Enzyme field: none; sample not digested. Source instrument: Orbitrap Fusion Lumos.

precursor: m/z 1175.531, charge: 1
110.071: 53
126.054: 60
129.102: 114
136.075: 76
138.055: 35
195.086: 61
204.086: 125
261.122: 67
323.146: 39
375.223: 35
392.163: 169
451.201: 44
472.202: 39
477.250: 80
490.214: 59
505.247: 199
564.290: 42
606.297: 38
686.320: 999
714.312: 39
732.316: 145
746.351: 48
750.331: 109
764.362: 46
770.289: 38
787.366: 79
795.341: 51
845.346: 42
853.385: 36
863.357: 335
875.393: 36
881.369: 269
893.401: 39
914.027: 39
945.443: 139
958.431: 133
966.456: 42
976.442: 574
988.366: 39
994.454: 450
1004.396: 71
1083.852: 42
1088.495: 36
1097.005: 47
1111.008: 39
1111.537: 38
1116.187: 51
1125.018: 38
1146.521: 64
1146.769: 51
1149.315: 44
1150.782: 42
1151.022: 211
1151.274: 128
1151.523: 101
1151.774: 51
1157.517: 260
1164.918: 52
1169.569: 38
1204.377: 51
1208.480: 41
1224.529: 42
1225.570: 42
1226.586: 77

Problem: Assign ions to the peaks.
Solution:
mz,ion
686.320,y5
787.366,y6
945.443,y8
490.214,b5
750.331,b7
881.369,b8
994.454,b9
472.202,b5-H2O
732.316,b7-H2O
863.357,b8-H2O
976.442,b9-H2O
966.456,a9
1157.517,prec-H2O
261.122,int(PY)
392.163,int(PYM)
505.247,int(PYML)
136.075,imm(Y)

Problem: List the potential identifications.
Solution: TETGTPYMLY
Chance of being right: 99%

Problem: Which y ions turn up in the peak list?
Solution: y5, y6 and y8.

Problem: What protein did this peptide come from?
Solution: Ribonucleoside-diphosphate reductase large subunit (RRM1, P23921), residues 398 to 407.

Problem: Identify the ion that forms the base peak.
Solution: m/z 686.320, ion y5, the last 5 residues (PYMLY), charge 1+.